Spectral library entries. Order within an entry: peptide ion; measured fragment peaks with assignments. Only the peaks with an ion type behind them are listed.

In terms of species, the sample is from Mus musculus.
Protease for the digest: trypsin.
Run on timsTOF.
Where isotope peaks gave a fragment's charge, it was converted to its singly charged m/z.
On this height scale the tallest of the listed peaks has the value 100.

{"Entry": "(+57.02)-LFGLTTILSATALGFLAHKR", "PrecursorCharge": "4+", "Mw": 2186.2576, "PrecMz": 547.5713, "peaks": [[1384.804, 18, "y13"], [1366.796, 4, "y13-H2O"], [1271.719, 58, "y12"], [1253.704, 10, "y12-H2O"], [1184.690, 16, "y11"], [1113.653, 29, "y10"], [1012.602, 32, "y9"], [941.569, 47, "y8"], [828.484, 100, "y7"], [811.460, 2, "y7-NH3"], [785.455, 12, "b7-H2O"], [771.464, 11, "y6"], [690.378, 5, "b6"], [672.372, 25, "b6-H2O"], [624.394, 14, "y5"], [589.336, 7, "b5"], [583.845, 1, "y11-H2O²⁺"], [571.325, 14, "b5-H2O"], [511.311, 20, "y4"], [488.286, 25, "b4"], [460.292, 7, "a4"], [440.273, 11, "y3"], [375.203, 50, "b3"], [331.160, 10, "SATA internal"], [318.182, 18, "b2"], [303.213, 6, "y2"], [290.186, 27, "a2"], [260.124, 6, "SAT internal"], [244.130, 2, "ATA internal"], [242.150, 2, "ALG internal"], [242.114, 11, "SAT-H2O internal"], [227.175, 6, "IL internal"], [226.119, 7, "ATA-H2O internal"], [215.139, 6, "LT internal"], [205.097, 2, "FG internal"], [201.123, 11, "LS internal"], [199.181, 9, "IL-CO internal"], [197.128, 3, "LT-H2O internal"], [187.144, 5, "LT-CO internal"], [185.128, 5, "AL internal"], [183.113, 7, "LS-H2O internal"], [175.119, 14, "y1"], [173.128, 8, "LS-CO internal"], [173.092, 10, "AT internal"], [171.113, 4, "b1"], [159.076, 7, "SA internal"], [157.134, 9, "AL-CO internal"], [155.081, 4, "AT-H2O internal"]]}
Confidence in the match: 90%